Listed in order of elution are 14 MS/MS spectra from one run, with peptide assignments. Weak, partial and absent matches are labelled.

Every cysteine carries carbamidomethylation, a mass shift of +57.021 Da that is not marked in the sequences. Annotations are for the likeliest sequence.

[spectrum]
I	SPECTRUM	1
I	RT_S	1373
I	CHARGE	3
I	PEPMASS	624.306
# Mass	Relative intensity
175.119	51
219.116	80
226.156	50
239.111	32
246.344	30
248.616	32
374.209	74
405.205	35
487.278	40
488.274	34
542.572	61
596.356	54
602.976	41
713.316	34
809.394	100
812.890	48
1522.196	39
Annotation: none made
Top candidate: unknown

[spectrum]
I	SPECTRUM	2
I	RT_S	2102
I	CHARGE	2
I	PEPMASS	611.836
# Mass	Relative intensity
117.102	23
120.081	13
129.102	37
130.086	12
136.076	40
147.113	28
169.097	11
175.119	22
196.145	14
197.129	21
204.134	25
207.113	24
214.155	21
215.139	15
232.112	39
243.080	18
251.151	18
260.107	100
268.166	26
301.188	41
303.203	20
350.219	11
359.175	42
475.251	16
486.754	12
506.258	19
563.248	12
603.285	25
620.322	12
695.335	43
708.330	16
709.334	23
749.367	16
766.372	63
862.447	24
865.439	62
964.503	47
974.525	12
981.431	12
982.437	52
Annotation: none made
Top candidate: unknown
Some peaks fit a peptide that may have been co-isolated: VCVVAGYGDVGK (2+), giving y1 147.113, y2 204.134, b2 260.107, y3 303.203, b3 359.175, y5 475.251, y7 695.335, b7 749.367, y8 766.372, y9 865.439

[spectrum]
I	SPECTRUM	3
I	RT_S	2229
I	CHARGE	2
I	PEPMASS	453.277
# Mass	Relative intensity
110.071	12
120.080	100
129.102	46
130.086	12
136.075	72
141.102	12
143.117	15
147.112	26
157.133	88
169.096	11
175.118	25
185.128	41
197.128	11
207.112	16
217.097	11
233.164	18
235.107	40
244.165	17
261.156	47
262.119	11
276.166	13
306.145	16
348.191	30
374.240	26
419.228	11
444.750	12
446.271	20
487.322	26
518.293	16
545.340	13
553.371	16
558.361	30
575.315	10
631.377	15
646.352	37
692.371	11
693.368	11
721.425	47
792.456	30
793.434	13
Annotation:
y1 +K: 147.112
y2 +N: 261.156
y3 +L: 374.240
y4 +L: 487.322
y4++: 244.165
y5 +A: 558.361
y6 +Y: 721.425
y7 +A: 792.456
b2 +LA: 185.128
b3 +Y: 348.191
b4 +A: 419.228
y1-H2O: 129.102
y1-NH3: 130.086
a2: 157.133
internal-AY-CO: 207.112
internal-AY: 235.107
internal-AYA: 306.145
immonium Y: 136.075
Top candidate: LAYALLNK (0.98)

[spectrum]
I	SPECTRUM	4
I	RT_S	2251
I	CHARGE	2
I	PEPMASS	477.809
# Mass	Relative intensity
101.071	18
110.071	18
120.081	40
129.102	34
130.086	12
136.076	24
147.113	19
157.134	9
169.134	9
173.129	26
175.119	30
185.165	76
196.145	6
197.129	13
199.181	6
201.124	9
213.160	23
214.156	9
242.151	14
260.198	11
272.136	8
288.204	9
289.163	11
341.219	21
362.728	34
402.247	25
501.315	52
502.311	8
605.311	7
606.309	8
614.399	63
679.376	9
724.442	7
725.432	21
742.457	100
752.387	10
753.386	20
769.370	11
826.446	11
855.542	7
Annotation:
y1 +R: 175.119
y2 +N: 289.163
y3 +I: 402.247
y4 +V: 501.315
y5 +I: 614.399
y6 +Q: 742.457
y7 +I: 855.542
b2 +VI: 213.160
b3 +Q: 341.219
y2-NH3: 272.136
y6-NH3: 725.432
a2: 185.165
internal-IQ-CO: 214.156
internal-IQ: 242.151
immonium Q: 101.071
Top candidate: VIQIVINR (0.99)

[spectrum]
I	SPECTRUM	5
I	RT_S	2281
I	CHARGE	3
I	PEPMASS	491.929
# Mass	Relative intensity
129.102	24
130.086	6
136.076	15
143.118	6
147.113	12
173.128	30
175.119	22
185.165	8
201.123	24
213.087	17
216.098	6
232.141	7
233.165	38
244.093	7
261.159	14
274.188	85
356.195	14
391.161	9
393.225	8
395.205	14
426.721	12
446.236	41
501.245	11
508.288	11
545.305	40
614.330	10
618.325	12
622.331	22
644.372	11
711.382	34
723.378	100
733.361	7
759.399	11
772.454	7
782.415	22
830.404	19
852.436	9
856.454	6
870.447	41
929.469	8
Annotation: none made
Top candidate: none found

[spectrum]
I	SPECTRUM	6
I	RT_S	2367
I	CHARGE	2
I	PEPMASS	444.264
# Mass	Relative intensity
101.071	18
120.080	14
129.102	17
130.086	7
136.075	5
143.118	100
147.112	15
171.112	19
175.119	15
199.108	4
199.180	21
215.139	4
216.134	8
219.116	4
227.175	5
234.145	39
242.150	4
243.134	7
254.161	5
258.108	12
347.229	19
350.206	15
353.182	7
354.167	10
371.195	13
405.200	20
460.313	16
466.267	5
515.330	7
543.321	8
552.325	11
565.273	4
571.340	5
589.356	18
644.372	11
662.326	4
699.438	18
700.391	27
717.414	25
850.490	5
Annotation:
y1 +K: 147.112
y2 +S: 234.145
y3 +L: 347.229
y4 +L: 460.313
y5 +E: 589.356
y6 +Q: 717.414
b2 +GL: 171.112
y1-H2O: 129.102
y1-NH3: 130.086
y2-H2O: 216.134
y5-H2O: 571.340
y6-NH3: 700.391
y6-H2O++: 350.206
a2: 143.118
internal-LL-CO: 199.180
internal-EL-CO: 215.139
internal-LL: 227.175
internal-LQ: 242.150
internal-EL: 243.134
internal-QE: 258.108
internal-LQE-H2O: 353.182
internal-LQE: 371.195
immonium Q: 101.071
Top candidate: GLQELLSK (0.98)

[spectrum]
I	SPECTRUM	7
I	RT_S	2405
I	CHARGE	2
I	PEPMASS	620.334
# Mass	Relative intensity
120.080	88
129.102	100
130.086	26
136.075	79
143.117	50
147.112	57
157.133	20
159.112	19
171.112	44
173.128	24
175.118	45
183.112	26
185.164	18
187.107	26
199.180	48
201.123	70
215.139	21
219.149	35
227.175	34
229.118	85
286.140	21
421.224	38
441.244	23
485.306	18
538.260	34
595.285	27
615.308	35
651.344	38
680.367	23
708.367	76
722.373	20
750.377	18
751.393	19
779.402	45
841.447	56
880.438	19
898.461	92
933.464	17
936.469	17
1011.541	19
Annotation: none made
Top candidate: no peptide assigned

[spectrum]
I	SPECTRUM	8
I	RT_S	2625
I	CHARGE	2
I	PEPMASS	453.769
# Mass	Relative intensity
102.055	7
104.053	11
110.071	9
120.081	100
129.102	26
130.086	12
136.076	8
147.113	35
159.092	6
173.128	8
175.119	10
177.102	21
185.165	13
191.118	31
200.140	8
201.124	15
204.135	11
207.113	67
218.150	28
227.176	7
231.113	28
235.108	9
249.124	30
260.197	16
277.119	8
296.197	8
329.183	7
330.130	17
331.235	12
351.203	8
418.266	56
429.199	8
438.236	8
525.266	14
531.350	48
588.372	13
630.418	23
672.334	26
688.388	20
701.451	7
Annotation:
y1 +K: 147.113
y2 +A: 218.150
y3 +L: 331.235
y4 +S: 418.266
y5 +I: 531.350
y6 +V: 630.418
b2 +EF: 277.119
y1-H2O: 129.102
y1-NH3: 130.086
y2-H2O: 200.140
y2-NH3: 201.124
a1: 102.055
a2: 249.124
immonium F: 120.081
Top candidate: EFVISLAK (0.98)

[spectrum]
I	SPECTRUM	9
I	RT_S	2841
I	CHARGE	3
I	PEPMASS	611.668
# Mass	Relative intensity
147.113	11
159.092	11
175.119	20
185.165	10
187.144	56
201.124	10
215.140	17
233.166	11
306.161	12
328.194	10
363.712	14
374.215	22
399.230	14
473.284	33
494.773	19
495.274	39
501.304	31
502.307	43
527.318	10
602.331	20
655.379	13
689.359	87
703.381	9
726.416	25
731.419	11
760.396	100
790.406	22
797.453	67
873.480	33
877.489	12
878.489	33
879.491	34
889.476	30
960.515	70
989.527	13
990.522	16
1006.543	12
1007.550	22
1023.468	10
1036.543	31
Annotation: none made
Top candidate: none found

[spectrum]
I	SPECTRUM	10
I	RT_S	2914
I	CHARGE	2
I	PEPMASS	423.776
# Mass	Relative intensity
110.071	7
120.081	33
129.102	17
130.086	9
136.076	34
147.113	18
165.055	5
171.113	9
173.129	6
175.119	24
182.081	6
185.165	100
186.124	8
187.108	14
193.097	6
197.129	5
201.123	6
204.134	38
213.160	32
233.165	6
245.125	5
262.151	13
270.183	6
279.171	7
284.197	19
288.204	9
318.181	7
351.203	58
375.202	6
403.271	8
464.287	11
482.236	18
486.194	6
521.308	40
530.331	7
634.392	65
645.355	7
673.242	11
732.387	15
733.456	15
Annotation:
y1 +K: 147.113
y2 +G: 204.134
y3 +F: 351.203
y4 +L: 464.287
y5 +G: 521.308
y6 +I: 634.392
y7 +V: 733.456
b2 +IV: 213.160
y1-H2O: 129.102
y1-NH3: 130.086
y2-H2O: 186.124
y2-NH3: 187.108
a2: 185.165
internal-IG: 171.113
internal-VIG: 270.183
internal-IGL: 284.197
internal-GLF: 318.181
internal-GLFG: 375.202
immonium F: 120.081
Top candidate: IVIGLFGK (0.99)

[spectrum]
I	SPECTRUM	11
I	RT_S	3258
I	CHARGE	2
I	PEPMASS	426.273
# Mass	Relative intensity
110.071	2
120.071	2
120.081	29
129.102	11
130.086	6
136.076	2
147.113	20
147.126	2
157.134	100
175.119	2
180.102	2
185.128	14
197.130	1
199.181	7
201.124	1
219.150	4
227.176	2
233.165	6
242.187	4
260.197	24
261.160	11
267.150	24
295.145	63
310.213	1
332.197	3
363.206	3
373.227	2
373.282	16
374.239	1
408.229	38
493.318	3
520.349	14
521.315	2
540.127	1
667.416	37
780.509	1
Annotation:
y1 +K: 147.113
y2 +L: 260.197
y3 +L: 373.282
y4 +F: 520.349
y5 +F: 667.416
y6 +I: 780.509
b2 +AI: 185.128
b3 +F: 332.197
y1-H2O: 129.102
y1-NH3: 130.086
y2-H2O: 242.187
a2: 157.134
internal-LL-CO: 199.181
internal-LL: 227.176
internal-IF-CO: 233.165
internal-IF: 261.160
internal-FF-CO: 267.150
internal-FF: 295.145
internal-IFF: 408.229
internal-IFFL: 521.315
immonium F: 120.081
Top candidate: AIFFLLK (0.30); else ALFFLLK (0.30); else ALFFILK (0.30)

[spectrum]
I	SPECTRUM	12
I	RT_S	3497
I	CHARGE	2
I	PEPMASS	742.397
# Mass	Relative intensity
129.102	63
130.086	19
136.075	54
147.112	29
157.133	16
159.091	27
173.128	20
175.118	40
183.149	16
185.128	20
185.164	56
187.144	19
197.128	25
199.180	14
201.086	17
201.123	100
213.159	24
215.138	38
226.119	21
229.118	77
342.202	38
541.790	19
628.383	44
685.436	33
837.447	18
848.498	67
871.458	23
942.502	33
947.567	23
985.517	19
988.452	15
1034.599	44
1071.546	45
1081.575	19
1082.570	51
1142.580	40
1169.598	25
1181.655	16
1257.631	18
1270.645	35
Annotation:
y1 +K: 147.112
y5: 628.383
y7 +EN: 871.458
y8 +A: 942.502
y9 +E: 1071.546
y10 +A: 1142.580
b2 +DI: 229.118
b3 +L: 342.202
y1-H2O: 129.102
y1-NH3: 130.086
a2: 201.123
immonium W: 159.091
Top candidate: DILAEAENPWVVK (0.95)

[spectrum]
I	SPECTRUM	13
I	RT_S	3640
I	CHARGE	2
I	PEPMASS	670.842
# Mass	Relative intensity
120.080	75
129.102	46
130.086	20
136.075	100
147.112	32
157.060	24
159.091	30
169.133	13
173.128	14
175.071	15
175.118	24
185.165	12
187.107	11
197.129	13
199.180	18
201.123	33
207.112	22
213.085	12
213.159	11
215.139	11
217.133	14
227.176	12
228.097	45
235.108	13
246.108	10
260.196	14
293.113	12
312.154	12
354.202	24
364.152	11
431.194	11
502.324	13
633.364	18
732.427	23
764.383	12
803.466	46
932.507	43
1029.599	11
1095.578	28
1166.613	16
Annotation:
y1 +K: 147.112
y2 +I: 260.196
y4 +EL: 502.324
y5 +M: 633.364
y6 +V: 732.427
y7 +A: 803.466
y8 +E: 932.507
y9 +Y: 1095.578
y10 +A: 1166.613
b2 +SS: 175.071
b3 +A: 246.108
y1-H2O: 129.102
y1-NH3: 130.086
b2-H2O: 157.060
b3-H2O: 228.097
internal-LI-CO: 199.180
internal-AY-CO: 207.112
internal-LI: 227.176
internal-AY: 235.108
internal-YE: 293.113
internal-AYE: 364.152
internal-EAVM: 431.194
immonium Y: 136.075
Top candidate: SSAYEAVMELIK (0.99)

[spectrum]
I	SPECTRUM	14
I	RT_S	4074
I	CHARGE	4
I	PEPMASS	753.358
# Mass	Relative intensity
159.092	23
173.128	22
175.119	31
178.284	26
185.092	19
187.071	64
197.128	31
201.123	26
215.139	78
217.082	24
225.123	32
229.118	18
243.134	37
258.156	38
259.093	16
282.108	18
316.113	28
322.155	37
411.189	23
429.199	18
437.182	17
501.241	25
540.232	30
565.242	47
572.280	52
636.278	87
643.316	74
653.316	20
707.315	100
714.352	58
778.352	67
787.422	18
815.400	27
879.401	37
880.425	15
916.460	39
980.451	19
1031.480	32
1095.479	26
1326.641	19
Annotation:
y1 +R: 175.119
y2 +M[+15.9949]: 322.155
y3 +D: 437.182
y4 +Q: 565.242
y5 +A: 636.278
y6 +A: 707.315
y7 +A: 778.352
y8 +T: 879.401
y9 +T: 980.451
y10 +D: 1095.479
b2 +EL: 243.134
b4 +GE: 429.199
y2-CH4SO: 258.156
y4-CH4SO: 501.241
y5-CH4SO: 572.280
y6-CH4SO: 643.316
y7-CH4SO: 714.352
y8-CH4SO: 815.400
y10-CH4SO: 1031.480
b2-H2O: 225.123
b4-H2O: 411.189
b5-H2O: 540.232
b6-H2O: 653.316
b12-H2O: 1326.641
a2: 215.139
internal-SL-CO: 173.128
internal-GE: 187.071
internal-SL: 201.123
internal-ES: 217.082
internal-ID: 229.118
internal-EE: 259.093
internal-GEE: 316.113
Top candidate: ELGEELESLKSELEESIDTTAAAQDM[+15.9949]R (0.90)

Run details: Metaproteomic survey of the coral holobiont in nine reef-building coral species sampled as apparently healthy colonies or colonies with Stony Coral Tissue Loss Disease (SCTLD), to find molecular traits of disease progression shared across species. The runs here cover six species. Sample details: organism: Meandrina meandrites; material: coral nubbin (tissue with skeleton). Proteolytic enzyme: trypsin. Which instrument? Orbitrap Fusion Lumos.